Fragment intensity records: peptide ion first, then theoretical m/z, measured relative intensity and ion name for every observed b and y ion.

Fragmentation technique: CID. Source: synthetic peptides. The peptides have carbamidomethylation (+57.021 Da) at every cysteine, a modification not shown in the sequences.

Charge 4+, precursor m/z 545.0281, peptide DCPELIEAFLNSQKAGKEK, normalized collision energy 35
178.108	2	y5+++
231.140	20	y4++
263.492	10	y7+++
276.065	358	b2
276.155	358	y2
292.503	4	y8+++
330.517	17	y9+++
330.706	17	y6++
368.212	16	y10+++
373.118	15	b3
404.250	14	y3
417.235	131	y11+++
438.251	65	y8++
440.914	208	y12+++
461.272	42	y4
483.928	106	y13+++
495.272	190	y9++
502.160	80	b4
521.623	206	y14+++
532.309	113	y5
551.814	91	y10++
559.317	39	y15+++
602.332	63	y16+++
615.244	496	b5
625.349	541	y11++
660.404	27	y6
660.867	999	y12++
677.667	59	b18+++
725.388	654	y13++
728.328	217	b6
781.930	35	y14++
788.462	18	y7
823.398	4	b14++
838.473	82	y15++
857.371	121	b7
875.495	24	y8
887.427	8	b16++
902.994	21	y16++
928.408	91	b8
951.475	4	b17++
951.520	4	y17++
989.537	3	y9
1031.536	1	y18++
1075.476	16	b9
1102.621	1	y10
1188.561	1	b10

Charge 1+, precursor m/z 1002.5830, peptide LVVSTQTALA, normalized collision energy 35
312.228	3	b3
375.224	1	y4
399.260	9	b4
500.308	7	b5
503.282	17	y5
604.330	17	y6
628.366	61	b6
691.362	29	y7
729.414	91	b7
790.430	34	y8
800.451	478	b8
889.499	2	y9
913.535	999	b9

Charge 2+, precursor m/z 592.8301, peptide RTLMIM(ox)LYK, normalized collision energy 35
258.156	17	b2
308.186	13	b5++
310.176	512	y2
342.193	6	y5++
371.240	38	b3
381.704	325	b6++
423.260	210	y3
438.246	90	b7++
464.256	53	y7++
502.281	213	b4
514.780	22	y8++
519.777	79	b8++
570.296	348	y4
615.365	393	b5
683.380	63	y5
762.400	606	b6
814.420	66	y6
875.484	999	b7
927.504	37	y7
1028.552	110	y8
1038.547	720	b8

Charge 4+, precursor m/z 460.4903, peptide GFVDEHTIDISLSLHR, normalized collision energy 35
142.425	1	y3+++
156.593	1	y2++
171.436	1	y4+++
175.119	2	y1
205.097	51	b2
209.131	1	y5+++
213.135	1	y3++
238.142	1	y6+++
256.651	2	y4++
304.166	13	b3
312.178	3	y2
313.193	2	y5++
314.179	3	y8+++
343.151	1	b6++
351.873	1	y9+++
356.709	6	y6++
385.556	2	y10+++
393.674	1	b7++
413.251	6	y7++
419.193	5	b4
425.262	7	y3
431.242	5	y11+++
450.217	8	b8++
470.764	12	y8++
474.256	35	y12+++
507.730	3	b9++
512.599	202	y13+++
527.306	2	y9++
545.621	999	y14+++
548.235	5	b5
564.272	1	b10++
577.830	5	y10++
594.644	1	y15+++
607.788	3	b11++
625.378	3	y5
646.359	4	y11++
664.330	1	b12++
685.294	1	b6
707.846	1	b13++
710.881	3	y12++
712.410	2	y6
764.388	1	b14++
768.394	1	y13++
786.342	1	b7
825.494	1	y7
891.463	1	y15++
899.426	1	b8
940.521	1	y8
1014.453	1	b9
1127.537	1	b10
1214.569	1	b11

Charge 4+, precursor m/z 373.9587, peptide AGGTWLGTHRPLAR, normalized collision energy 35
123.582	1	y2++
129.066	36	b2
175.119	3	y1
180.124	1	y3++
186.087	6	b3
228.650	5	y4++
246.156	1	y2
250.489	4	y6+++
284.172	8	y7+++
287.135	8	b4
303.179	40	y8+++
306.701	8	y5++
340.874	21	y9+++
346.514	10	b10+++
359.240	8	y3
375.230	1	y6++
402.900	85	y10+++
416.560	2	b12+++
425.754	27	y7++
440.239	3	b13+++
441.217	2	b9++
454.265	297	y8++
455.590	917	y12+++
473.214	16	b5
474.597	999	y13+++
510.807	38	y9++
519.267	5	b10++
586.298	2	b6
603.846	43	y10++
612.394	2	y5
624.336	1	b12++
643.320	1	b7
654.370	2	y11++
659.854	1	b13++
881.426	1	b9

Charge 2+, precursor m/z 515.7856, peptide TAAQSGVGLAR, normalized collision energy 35
173.092	184	b2
175.119	102	y1
244.129	179	b3
246.156	252	y2
258.169	8	y5++
330.195	12	y7++
359.240	127	y3
372.188	249	b4
394.225	106	y8++
416.262	810	y4
429.743	768	y9++
459.220	195	b5
465.262	57	y10++
516.241	3	b6
572.352	596	y6
615.310	278	b7
659.383	999	y7
672.331	38	b8
785.415	122	b9
787.442	305	y8
856.452	67	b10
858.479	411	y9
929.516	8	y10

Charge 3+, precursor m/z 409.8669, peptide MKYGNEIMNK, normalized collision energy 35
131.081	4	y2++
147.113	25	y1
196.602	7	y3++
212.107	3	b3++
253.144	67	y4++
260.143	86	b2
261.156	64	y2
297.639	16	b5++
317.665	15	y5++
362.160	98	b6++
392.196	832	y3
418.702	43	b7++
423.206	8	b3
480.228	21	b4
484.729	331	y8++
505.280	268	y4
541.244	58	b9++
548.776	999	y9++
594.270	20	b5
634.323	46	y5
723.313	118	b6
748.366	6	y6
805.387	6	y7
836.397	10	b7
967.438	2	b8
968.451	11	y8

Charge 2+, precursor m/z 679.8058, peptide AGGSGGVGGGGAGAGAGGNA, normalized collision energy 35
204.098	29	y2
261.119	37	y3
273.119	55	b4
318.141	178	y4
330.141	28	b5
387.162	25	b6
389.178	58	y5
446.199	430	y6
486.231	541	b7
517.237	130	y7
543.252	127	b8
574.258	556	y8
600.274	78	b9
645.295	100	y9
657.295	143	b10
702.317	129	y10
714.317	73	b11
759.338	140	y11
785.354	651	b12
816.359	271	y12
842.375	128	b13
873.381	999	y13
913.412	677	b14
970.434	179	b15
972.449	74	y14
1029.471	72	y15
1041.471	663	b16
1086.492	115	y16
1098.492	169	b17
1155.514	152	b18
1173.524	15	y17
1269.557	3	b19
1287.567	1	y19

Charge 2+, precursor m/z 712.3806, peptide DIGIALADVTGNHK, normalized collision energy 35
229.118	61	b2
284.172	30	y2
286.140	212	b3
385.693	12	y7++
398.215	24	y3
399.224	121	b4
421.212	15	y8++
455.236	85	y4
470.261	227	b5
477.754	35	y9++
513.272	152	y10++
556.284	187	y5
569.814	103	y11++
583.345	205	b6
598.325	567	y12++
639.328	12	b13++
654.867	334	y13++
655.352	407	y6
769.409	123	b8
770.379	453	y7
841.416	751	y8
868.477	80	b9
954.500	578	y9
969.525	60	b10
1025.537	999	y10
1026.547	243	b11
1138.621	27	y11
1140.589	21	b12
1195.643	80	y12
1277.648	55	b13

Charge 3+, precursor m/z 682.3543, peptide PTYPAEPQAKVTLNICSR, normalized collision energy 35
199.108	8	b2
262.151	3	y2
268.136	1	y4++
325.158	1	y5++
362.171	34	b3
422.182	16	y3
432.224	2	y7++
459.224	4	b4
481.758	4	y8++
530.261	6	b5
535.266	21	y4
542.277	3	b10++
545.805	11	y9++
581.324	12	y10++
591.811	26	b11++
642.335	14	b12++
645.353	7	y11++
649.309	54	y5
659.304	57	b6
693.880	123	y12++
698.877	8	b13++
755.899	4	b14++
756.356	5	b7
758.401	19	y13++
762.393	29	y6
793.920	45	y14++
812.441	7	b15++
842.446	999	y15++
863.440	51	y7
884.415	6	b8
892.456	11	b16++
923.978	445	y16++
935.972	4	b17++
955.452	15	b9
962.509	35	y8
1083.547	9	b10
1090.604	8	y9
1161.641	6	y10
1182.615	1	b11
1289.699	1	y11
1386.752	7	y12
1396.747	1	b13
1586.832	1	y14

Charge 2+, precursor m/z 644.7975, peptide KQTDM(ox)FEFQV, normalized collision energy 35
246.145	53	y2
257.161	12	b2
358.208	27	b3
384.173	5	b6++
393.213	95	y3
448.695	21	b7++
473.235	55	b4
522.229	221	b8++
522.256	221	y4
586.258	999	b9++
620.271	81	b5
669.324	40	y5
767.339	83	b6
816.360	14	y6
896.382	396	b7
931.387	18	y7
1032.434	23	y8
1043.450	306	b8
1160.493	1	y9
1171.509	20	b9

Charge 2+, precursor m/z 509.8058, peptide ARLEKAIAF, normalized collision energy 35
166.086	187	y1
228.146	56	b2
237.123	300	y2
275.173	1	y5++
299.687	25	b5++
335.206	108	b6++
341.230	45	b3
350.207	27	y3
391.748	367	b7++
396.237	26	y7++
421.245	14	y4
427.266	999	b8++
470.272	323	b4
474.287	18	y8++
549.340	39	y5
598.367	320	b5
669.404	430	b6
678.382	10	y6
782.488	605	b7
791.466	43	y7
853.525	68	b8
947.567	1	y8

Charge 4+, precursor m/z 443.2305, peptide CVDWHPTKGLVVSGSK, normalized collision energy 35
146.087	1	y3++
147.113	20	y1
189.603	10	y4++
234.145	32	y2
239.137	38	y5++
260.106	88	b2
288.671	12	y6++
291.166	40	y3
292.183	12	y9+++
342.160	20	b8+++
345.213	6	y7++
349.639	121	b5++
358.217	216	y11+++
361.168	11	b9+++
375.133	233	b3
378.198	288	y4
398.166	23	b6++
403.903	72	y12+++
431.885	181	b11+++
437.771	44	y9++
464.908	70	b12+++
465.930	999	y13+++
477.267	201	y5
488.295	37	y10++
493.919	38	b13+++
504.272	957	y14+++
512.737	30	b8++
512.926	30	b14+++
536.822	389	y11++
537.295	510	y15+++
541.248	115	b9++
561.213	21	b4
576.335	53	y6
597.790	42	b10++
605.351	33	y12++
647.324	44	b11++
689.419	21	y7
696.858	13	b12++
698.271	34	b5
698.391	34	y13++
740.374	6	b13++
746.441	27	y8
768.885	3	b14++
874.536	10	y9
896.372	3	b7
975.583	2	y10
1024.467	1	b8
1072.636	1	y11